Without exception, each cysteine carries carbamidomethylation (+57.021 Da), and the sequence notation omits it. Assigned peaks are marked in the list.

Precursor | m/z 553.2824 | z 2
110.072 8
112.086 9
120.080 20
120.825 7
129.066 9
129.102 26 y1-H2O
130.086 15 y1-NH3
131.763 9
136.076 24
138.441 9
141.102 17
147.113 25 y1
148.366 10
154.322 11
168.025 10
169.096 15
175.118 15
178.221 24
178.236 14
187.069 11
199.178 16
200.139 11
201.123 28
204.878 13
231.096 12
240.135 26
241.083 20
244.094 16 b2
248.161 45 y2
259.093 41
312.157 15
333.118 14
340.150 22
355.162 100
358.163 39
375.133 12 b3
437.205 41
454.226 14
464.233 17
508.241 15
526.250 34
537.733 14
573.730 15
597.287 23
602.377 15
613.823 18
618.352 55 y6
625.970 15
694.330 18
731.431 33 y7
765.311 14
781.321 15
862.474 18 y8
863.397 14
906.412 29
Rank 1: ENMLGDVVTK
Reliability: 0.98
Chemical formula: C46H80N12O17S
Calculated monoisotopic mass: 1104.5485 Da
Error: +1.6 ppm
Bonds covered: 5 of 9
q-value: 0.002
Protein: Sterile alpha motif domain-containing protein 9-like (Samd9l, Q69Z37)
Residues: 135-144

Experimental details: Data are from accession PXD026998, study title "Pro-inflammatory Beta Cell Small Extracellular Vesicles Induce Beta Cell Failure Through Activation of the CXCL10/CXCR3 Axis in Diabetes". Sample origin: Mus musculus. Experimental condition: strain: MIN6; material: small extracellular vesicles from beta cells; treatment: pro-inflammatory cytokines. Proteolysis: trypsin. Mass spectrometer: Orbitrap Fusion Lumos. Fragmentation method: HCD.